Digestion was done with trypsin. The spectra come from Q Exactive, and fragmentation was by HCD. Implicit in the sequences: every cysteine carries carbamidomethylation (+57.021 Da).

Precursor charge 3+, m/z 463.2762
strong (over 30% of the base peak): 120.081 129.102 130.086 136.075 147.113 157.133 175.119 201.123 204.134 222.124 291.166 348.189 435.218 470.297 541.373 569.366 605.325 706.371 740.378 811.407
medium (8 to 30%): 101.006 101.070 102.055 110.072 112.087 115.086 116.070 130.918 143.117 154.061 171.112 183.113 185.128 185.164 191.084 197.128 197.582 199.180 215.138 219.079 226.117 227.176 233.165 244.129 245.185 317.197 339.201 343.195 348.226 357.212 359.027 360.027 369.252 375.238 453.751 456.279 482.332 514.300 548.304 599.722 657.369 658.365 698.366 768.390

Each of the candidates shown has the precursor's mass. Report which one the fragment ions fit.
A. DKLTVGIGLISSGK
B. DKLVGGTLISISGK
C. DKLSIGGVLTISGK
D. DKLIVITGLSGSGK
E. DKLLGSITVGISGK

Which one? D, DKLIVITGLSGSGK. Totals of matched b and y ions: 5 for A, 6 for B, 5 for C, 12 for D and 6 for E.

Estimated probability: 0.99
Assignments: 129.102 -> y1-H2O | 130.086 -> y1-NH3 | 147.113 -> y1 | 204.134 -> y2 | 226.117 -> b2-H2O | 244.129 -> b2 | 291.166 -> y3 | 339.201 -> b3-H2O | 348.189 -> y4 | 357.212 -> b3 | 435.218 -> y5 | 470.297 -> b4 | 541.373 -> a5 | 548.304 -> y6 | 569.366 -> b5 | 605.325 -> y7 | 706.371 -> y8